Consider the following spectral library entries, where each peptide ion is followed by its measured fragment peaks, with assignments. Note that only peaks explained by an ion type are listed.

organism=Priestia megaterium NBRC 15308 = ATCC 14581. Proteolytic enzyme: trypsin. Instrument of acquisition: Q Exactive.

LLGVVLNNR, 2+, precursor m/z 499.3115
72.081	99	Imm-V
86.097	999	Imm-L/I
129.102	88	internal GV-CO
157.097	15	internal GV
171.113	12	internal LG
175.119	27	y(1)
199.180	584	a(2)
227.175	177	b(2)
256.165	23	internal GVV
270.181	26	internal LGV
272.136	12	y(2)-NH3
284.196	115	b(3)
386.178	16	y(3)-NH3
403.205	44	y(3)
516.289	79	y(4)
615.356	89	y(5)
771.446	76	y(7)
Estimated confidence: confident

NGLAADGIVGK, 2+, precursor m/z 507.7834
143.118	112	internal GL-CO
144.076	205	a(2)
147.113	202	y(1)
171.112	96	internal GL
172.071	659	b(2)
186.123	90	y(2)-H2O
204.134	441	y(2)
242.149	133	internal GLA
257.161	123	a(3)
267.144	197	b(3)-H2O
268.128	532	b(3)-NH3
285.155	916	b(3)
286.140	137	internal DGI
303.203	787	y(3)
315.129	132	internal AADG
327.201	166	internal GIVG
339.166	85	b(4)-NH3
356.192	62	b(4)
357.176	169	internal ADGI
473.307	415	y(5)
588.337	217	y(6)
659.372	495	y(7)
730.408	999	y(8)
Estimated confidence: confident